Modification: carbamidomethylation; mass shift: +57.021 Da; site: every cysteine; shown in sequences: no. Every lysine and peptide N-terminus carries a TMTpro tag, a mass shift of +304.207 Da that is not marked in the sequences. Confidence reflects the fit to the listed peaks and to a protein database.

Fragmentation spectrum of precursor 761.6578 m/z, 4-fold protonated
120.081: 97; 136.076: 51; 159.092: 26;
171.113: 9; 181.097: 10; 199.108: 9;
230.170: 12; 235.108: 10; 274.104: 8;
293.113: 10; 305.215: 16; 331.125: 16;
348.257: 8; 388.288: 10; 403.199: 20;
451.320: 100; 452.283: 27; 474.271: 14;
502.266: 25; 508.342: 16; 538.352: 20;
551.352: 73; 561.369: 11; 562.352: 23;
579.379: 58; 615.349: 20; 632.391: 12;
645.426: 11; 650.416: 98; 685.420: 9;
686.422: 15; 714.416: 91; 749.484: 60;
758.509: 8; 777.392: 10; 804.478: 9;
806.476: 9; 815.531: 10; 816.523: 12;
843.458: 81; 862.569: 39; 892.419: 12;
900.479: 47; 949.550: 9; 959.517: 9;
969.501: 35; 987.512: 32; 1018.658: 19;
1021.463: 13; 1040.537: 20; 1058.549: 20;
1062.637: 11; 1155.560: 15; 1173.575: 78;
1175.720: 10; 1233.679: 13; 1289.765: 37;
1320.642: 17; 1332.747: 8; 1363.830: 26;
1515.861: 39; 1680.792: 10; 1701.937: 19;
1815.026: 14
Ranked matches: {"FVYEGSADFSCLPTFGVIVAQK": "99%"}
Elemental formula: C129[13C]14H217N27[15N]4O39S | Error: -0.0 ppm | Matched intensity: 77% | Cleavages seen: 16 of 21 | Protein match: Peroxisomal multifunctional enzyme type 2 (Hsd17b4, P97852) | Residues: 362-383 | Taxon: Rattus norvegicus | Order not shown by the fragments: S10-L12, P13-F15, G16-V17
Ions assigned:
- 451.32: y1
- 579.38: y2
- 650.42: y3
- 749.48: y4
- 862.57: y5
- 1018.66: y7
- 1363.83: y10
- 452.28: b1
- 551.35: b2
- 714.42: b3
- 843.46: b4
- 900.48: b5
- 987.51: b6
- 1058.55: b7
- 1173.58: b8
- 1320.64: b9
- 1680.79: b12
- 561.37: y2-H2O
- 562.35: y2-NH3
- 969.50: b6-H2O
- 1040.54: b7-H2O
- 1155.56: b8-H2O
- 686.42: a3
- 959.52: a6
- 171.11: int. VA
- 181.10: int. PT-H2O
- 199.11: int. PT
- 235.11: int. FS
- 274.10: int. EGS
- 293.11: int. YE
- 331.13: int. GSAD
- 403.20: int. PTFG
- 502.27: int. PTFGV
- 615.35: int. PTFGVI
- 120.08: immonium F
- 136.08: immonium Y
- 305.22: cleaved tag

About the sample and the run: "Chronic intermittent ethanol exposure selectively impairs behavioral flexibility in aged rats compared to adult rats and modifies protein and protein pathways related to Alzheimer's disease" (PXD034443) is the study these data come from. Sample: Rattus norvegicus. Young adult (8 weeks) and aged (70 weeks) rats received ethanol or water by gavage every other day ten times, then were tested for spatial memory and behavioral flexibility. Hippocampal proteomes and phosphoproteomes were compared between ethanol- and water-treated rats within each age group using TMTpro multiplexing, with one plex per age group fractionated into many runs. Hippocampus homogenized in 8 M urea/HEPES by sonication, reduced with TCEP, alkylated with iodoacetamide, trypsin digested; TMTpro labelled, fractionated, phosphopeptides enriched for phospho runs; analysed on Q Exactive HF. Recorded for this sample: material: hippocampus; time: young adult (8 weeks old at start); tmt mix: ethanol gavage and water gavage rats; fraction: 15. Proteins were cut into peptides with trypsin. For these measurements the instrument was Q Exactive HF.